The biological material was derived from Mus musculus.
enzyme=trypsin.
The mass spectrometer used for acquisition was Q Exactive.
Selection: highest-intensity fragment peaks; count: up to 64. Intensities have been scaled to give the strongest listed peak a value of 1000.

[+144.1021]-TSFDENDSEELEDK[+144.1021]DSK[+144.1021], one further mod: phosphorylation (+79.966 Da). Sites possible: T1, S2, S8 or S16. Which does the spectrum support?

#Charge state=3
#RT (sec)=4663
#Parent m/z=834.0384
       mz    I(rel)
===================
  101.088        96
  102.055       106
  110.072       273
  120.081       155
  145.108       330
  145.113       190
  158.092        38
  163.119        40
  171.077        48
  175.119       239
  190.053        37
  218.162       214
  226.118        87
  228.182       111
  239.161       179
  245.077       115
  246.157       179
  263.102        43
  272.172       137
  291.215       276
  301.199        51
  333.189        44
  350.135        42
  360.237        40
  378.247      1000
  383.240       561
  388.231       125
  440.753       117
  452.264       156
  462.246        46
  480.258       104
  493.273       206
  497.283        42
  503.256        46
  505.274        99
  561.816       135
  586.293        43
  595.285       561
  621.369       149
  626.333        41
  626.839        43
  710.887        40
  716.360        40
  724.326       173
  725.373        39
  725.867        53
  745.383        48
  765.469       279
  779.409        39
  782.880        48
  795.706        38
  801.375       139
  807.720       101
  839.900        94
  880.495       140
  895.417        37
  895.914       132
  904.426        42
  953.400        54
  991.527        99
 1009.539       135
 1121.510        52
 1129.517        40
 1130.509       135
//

The modified site is S8, giving [+144.1021]-TSFDENDS[+79.9663]EELEDK[+144.1021]DSK[+144.1021]. There is a fit between b3 at 480.258, b4 at 595.285 and b5 at 724.326 and S8, and none between b3 at 480.258, b4 at 595.285 and b5 at 724.326 and S2. A fit to b1 at 246.157, b4 at 595.285 and b5 at 724.326 is obtained with S8 and not with T1. The assignment to S8 agrees with y2 at 378.247, y4^2 at 383.240 and y4 at 765.469, while the assignment to S16 does not.

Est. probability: 0.99
Explained peaks:
m/z 102.06: imm E
m/z 120.08: imm F
m/z 145.11: whole tag
m/z 218.16: a1
m/z 245.08: int DE
m/z 246.16: b1
m/z 263.10: int FD
m/z 291.22: y1
m/z 333.19: b2
m/z 350.14: int SFD
m/z 360.24: y2-H2O
m/z 378.25: y2
m/z 383.24: y4^2
m/z 388.23: int DK[+144.1021]
m/z 440.75: y5^2
m/z 452.26: a3
m/z 462.25: b3-H2O
m/z 480.26: b3
m/z 493.27: y3
m/z 503.26: int DK[+144.1021]D
m/z 505.27: y6^2
m/z 561.82: y7^2
m/z 595.29: b4
m/z 626.33: y8^2
m/z 626.84: y8^2 13C
m/z 724.33: b5
m/z 725.37: y10-H3PO4^2
m/z 765.47: y4
m/z 782.88: y11-H3PO4^2
m/z 801.38: parent-H3PO4^3
m/z 839.90: y12-H3PO4^2
m/z 880.50: y5
m/z 904.43: y13-H3PO4^2
m/z 953.40: b7
m/z 991.53: y6-H2O
m/z 1009.54: y6